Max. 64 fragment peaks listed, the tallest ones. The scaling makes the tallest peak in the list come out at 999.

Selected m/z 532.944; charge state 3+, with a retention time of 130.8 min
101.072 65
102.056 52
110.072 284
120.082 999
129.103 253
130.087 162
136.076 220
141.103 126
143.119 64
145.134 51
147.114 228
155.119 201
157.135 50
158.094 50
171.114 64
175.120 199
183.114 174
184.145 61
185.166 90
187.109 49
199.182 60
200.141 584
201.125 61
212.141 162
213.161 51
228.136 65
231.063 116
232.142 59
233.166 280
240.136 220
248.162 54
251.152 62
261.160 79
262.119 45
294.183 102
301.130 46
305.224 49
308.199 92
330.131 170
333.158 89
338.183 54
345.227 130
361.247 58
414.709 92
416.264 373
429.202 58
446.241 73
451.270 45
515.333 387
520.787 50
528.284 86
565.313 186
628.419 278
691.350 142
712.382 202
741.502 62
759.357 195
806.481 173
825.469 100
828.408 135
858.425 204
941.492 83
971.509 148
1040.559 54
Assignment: NIDDVVLHYSFFK
How sure: confident, 99%
Modified residues: none
Intensity explained: 41%
Bonds covered: 8 of 12
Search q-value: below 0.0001
Taxon: Candida albicans
Assigned peaks: y(1) +K 147.114 | y(2) +F 294.183 | y(4) +SF 528.284 | y(5) +Y 691.350 | y(6) +H 828.408 | y(6)++ 414.709 | y(7) +L 941.492 | y(8) +V 1040.559 | y(8)++ 520.787 | b(2) +NI 228.136 | y(1)-H2O 129.103 | y(1)-NH3 130.087 | a(2) 200.141 | internal DDV 330.131 | internal DDVV 429.202 | immonium H 110.072 | immonium F 120.082 | immonium Y 136.076

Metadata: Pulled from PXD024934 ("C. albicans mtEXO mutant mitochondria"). The biological source of the sample is Candida albicans. Sample details: material: isolated mitochondria; extract: FASP trypsin digest. The sample was digested using trypsin. The peptide ions were fragmented by HCD; the mass spectrometer was LTQ Orbitrap Elite.